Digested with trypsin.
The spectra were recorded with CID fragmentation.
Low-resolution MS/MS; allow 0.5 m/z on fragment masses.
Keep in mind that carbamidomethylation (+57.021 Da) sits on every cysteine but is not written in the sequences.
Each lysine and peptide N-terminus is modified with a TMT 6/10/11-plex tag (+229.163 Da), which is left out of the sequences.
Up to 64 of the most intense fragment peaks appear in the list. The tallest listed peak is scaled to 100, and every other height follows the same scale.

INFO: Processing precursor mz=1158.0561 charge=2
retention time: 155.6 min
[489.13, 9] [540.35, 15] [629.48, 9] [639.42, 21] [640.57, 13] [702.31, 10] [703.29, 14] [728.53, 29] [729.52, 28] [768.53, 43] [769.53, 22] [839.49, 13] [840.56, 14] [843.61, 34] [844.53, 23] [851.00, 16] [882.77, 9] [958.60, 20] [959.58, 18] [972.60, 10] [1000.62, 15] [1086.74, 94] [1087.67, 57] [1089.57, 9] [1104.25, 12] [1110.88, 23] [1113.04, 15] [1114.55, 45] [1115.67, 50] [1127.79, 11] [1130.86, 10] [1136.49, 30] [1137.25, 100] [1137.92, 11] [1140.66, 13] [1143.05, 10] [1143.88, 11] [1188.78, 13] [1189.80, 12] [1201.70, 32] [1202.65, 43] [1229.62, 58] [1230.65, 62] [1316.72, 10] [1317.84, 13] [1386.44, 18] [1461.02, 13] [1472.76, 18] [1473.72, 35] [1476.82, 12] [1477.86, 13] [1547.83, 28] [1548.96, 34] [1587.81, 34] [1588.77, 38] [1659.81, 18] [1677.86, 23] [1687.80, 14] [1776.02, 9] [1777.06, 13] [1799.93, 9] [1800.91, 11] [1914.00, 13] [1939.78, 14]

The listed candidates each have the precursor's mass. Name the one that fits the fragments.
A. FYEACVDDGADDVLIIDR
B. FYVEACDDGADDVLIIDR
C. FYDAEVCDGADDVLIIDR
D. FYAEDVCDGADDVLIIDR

B fits best.

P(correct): 0.99
What each peak is: b2 = 540.35 | y5 = 629.48 | b3 = 639.42 | y6 = 728.53 | b4 = 768.53 | b4 isotope = 769.53 | b5 = 839.49 | y7 = 843.61 | y7 isotope = 844.53 | y8 = 958.60 | y10 = 1086.74 | y10 isotope = 1087.67 | b7 = 1114.55 | y11 = 1201.70 | b8 = 1229.62 | y12 = 1316.72 | b11 = 1472.76 | y13 = 1476.82 | y13 isotope = 1477.86 | y14 = 1547.83 | b12 = 1587.81 | b12 isotope = 1588.77 | y15-NH3 = 1659.81 | y16 = 1776.02 | b14 = 1799.93 | b14 isotope = 1800.91